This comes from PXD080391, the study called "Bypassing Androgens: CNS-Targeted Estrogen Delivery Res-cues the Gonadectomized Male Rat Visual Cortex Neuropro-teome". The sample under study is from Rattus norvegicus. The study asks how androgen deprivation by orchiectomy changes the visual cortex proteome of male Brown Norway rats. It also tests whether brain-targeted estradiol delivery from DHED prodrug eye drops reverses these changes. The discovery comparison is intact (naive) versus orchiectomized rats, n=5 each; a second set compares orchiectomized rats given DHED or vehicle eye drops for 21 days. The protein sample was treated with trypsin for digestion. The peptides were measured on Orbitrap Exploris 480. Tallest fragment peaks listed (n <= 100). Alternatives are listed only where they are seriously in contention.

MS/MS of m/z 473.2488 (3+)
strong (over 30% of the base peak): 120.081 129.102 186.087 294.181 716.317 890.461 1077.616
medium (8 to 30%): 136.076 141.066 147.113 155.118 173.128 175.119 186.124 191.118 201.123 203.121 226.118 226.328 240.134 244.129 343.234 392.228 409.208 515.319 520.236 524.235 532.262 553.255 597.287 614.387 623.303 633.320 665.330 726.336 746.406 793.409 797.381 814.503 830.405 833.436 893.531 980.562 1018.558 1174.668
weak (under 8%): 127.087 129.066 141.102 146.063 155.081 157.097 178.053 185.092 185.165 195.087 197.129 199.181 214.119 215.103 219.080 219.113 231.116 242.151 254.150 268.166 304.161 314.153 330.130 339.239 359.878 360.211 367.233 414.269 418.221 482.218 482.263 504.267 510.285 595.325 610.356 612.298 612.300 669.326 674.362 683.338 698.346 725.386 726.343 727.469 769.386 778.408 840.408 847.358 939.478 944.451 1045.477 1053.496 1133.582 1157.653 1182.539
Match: ANVDKPGLVDDFK
ID confidence: secure
Other possibilities: none found
Modifications: none
Chemical formula: C63H100N16O21
Theoretical neutral mass: 1416.7249 Da
Precursor mass error: -0.2 ppm
Neutral mass: 1416.725 Da
Ion assignments: 120.081: imm. F, 129.102: y1-H2O, 147.113: y1, 186.087: b2, 268.166: internal-PGL, 294.181: y2, 304.161: b6-H2O 2+, 330.130: internal-VDD, 367.233: internal-PGLV, 409.208: y3, 482.263: internal-PGLVD, 524.235: y4, 597.287: internal-PGLVDD, 623.303: y5, 665.330: b7-NH3, 778.408: b8-NH3, 793.409: y7, 890.461: y8, 1018.558: y9, 1133.582: y10
Probably co-isolated: AGLPPSPALPRPSR, 3+, precursor 472.61. Ions: 129.066: b2, 175.119: y1, 242.151: b3, 893.531: y8, 980.562: y9, 1077.616: y10, 1174.668: y11